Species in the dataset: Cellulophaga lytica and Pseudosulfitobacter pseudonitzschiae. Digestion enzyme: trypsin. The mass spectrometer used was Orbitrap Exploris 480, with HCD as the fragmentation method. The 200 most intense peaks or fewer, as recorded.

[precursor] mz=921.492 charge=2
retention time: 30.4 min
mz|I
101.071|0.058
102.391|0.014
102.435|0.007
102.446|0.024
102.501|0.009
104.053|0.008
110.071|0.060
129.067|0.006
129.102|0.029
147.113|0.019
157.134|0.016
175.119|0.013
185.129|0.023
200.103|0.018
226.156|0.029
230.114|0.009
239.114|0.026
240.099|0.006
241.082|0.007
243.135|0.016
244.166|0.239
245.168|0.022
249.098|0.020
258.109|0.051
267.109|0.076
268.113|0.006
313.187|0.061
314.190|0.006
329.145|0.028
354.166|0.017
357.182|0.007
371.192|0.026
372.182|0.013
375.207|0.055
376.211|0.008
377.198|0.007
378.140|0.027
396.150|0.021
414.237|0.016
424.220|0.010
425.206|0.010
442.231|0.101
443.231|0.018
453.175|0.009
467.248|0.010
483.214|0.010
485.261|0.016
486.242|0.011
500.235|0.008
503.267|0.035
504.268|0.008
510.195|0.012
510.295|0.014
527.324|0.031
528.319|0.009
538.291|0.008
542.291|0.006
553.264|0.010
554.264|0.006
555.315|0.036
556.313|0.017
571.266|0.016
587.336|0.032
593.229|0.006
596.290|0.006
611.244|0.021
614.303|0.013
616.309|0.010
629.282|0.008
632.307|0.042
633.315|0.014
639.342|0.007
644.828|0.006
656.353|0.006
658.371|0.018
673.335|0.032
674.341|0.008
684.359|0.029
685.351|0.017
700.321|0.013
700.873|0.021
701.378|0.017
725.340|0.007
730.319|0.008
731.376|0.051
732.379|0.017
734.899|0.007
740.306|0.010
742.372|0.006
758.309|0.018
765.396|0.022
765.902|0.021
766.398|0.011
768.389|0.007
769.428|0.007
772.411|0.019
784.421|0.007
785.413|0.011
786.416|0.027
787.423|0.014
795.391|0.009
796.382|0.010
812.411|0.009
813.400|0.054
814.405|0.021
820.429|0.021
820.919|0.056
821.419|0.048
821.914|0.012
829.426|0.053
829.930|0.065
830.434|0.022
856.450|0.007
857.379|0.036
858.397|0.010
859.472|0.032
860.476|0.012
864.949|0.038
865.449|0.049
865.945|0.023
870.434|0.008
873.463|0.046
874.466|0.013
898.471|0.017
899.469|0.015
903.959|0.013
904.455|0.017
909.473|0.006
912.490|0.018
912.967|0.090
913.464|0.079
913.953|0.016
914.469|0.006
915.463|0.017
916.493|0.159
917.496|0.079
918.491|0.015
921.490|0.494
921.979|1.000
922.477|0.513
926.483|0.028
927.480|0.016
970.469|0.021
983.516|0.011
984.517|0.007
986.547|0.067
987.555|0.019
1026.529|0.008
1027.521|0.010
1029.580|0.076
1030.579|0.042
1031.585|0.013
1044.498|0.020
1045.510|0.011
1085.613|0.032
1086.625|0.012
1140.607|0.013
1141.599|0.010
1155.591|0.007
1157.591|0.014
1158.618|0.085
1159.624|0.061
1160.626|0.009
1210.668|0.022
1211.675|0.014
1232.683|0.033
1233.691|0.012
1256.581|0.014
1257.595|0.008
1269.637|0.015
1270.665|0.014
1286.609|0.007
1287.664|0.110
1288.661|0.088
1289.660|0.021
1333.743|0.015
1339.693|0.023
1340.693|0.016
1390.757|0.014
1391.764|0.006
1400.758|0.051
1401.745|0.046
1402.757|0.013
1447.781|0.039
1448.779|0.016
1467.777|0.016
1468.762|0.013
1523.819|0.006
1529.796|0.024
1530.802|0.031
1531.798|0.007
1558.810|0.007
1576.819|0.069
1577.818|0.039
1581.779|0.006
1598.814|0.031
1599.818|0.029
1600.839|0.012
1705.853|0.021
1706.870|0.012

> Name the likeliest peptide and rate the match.
LAQELEELGKVEQMPK [99%]

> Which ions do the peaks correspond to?
921.490	precursor²⁺
244.166	y2
916.493	y8
1287.664	y11
442.231	b4
912.967	precursor-NH3²⁺
1288.661	y11 isotope
1158.618	y10
917.496	y8 isotope
913.464	precursor-NH3²⁺ isotope
1029.580	y9
829.930	y14²⁺ isotope
1159.624	y10 isotope
313.187	b3
101.071	Q immonium
820.919	y14-NH3²⁺
375.207	y3
813.400	b7
829.426	y14²⁺
1400.758	y12
731.376	y6
258.109	internal QE
865.449	y15²⁺ isotope
821.419	y14-NH3²⁺ isotope
1030.579	y9 isotope
632.307	y5
864.949	y15²⁺
555.315	b5
503.267	y4
859.472	y7
1530.802	y13 isotope
1598.814	b14
684.359	b6
1599.818	b14 isotope
129.102	y1-H2O
226.156	y2-H2O
926.483	b8
329.145	internal AQE
371.192	internal QEL
1529.796	y13
865.945	y15²⁺ 2nd isotope
185.129	b2
1210.668	b11
765.396	y13²⁺
830.434	y14²⁺ 2nd isotope
245.168	y2 isotope
765.902	y13²⁺ isotope
814.405	b7 isotope
820.429	y14-H2O²⁺
700.873	y12²⁺
1289.660	y11 2nd isotope
147.113	y1
200.103	internal AQ
912.490	precursor-H2O²⁺
443.231	b4 isotope
732.379	y6 isotope
701.378	y12²⁺ isotope
414.237	a4
157.134	a2
927.480	b8 isotope
243.135	internal EL
1467.777	b13
485.261	internal LEEL
918.491	y8 2nd isotope
1211.675	b11 isotope
633.315	y5 isotope
614.303	y5-H2O
1031.585	y9 2nd isotope
1140.607	y10-H2O
821.914	y14-NH3²⁺ 2nd isotope
860.476	y7 isotope
486.242	y4-NH3
983.516	b9
766.398	y13²⁺ 2nd isotope
796.382	b7-NH3
424.220	b4-H2O
425.206	b4-NH3
230.114	internal QE-CO
1160.626	y10 2nd isotope
795.391	b7-H2O
104.053	M immonium
504.268	y4 isotope
376.211	y3 isotope
538.291	b5-NH3
500.235	internal QELE
1531.798	y13 2nd isotope
984.517	b9 isotope
1581.779	b14-NH3
240.099	internal QE-H2O
314.190	b3 isotope

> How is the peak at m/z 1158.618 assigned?
The annotation at m/z 1158.618 is y10, which stands for the last 10 residues (ELGKVEQMPK), charge 1+.

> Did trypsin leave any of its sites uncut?
Yes: after K10 (1 in all).

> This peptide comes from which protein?
Translation initiation factor IF-3 (Celly_2406, F0RHF7, Cellulophaga lytica), residues 108 to 123.

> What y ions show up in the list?
y1, y2, y3, y4, y5, y6, y7, y8, y9, y10, y11, y12, y13, y14 and y15.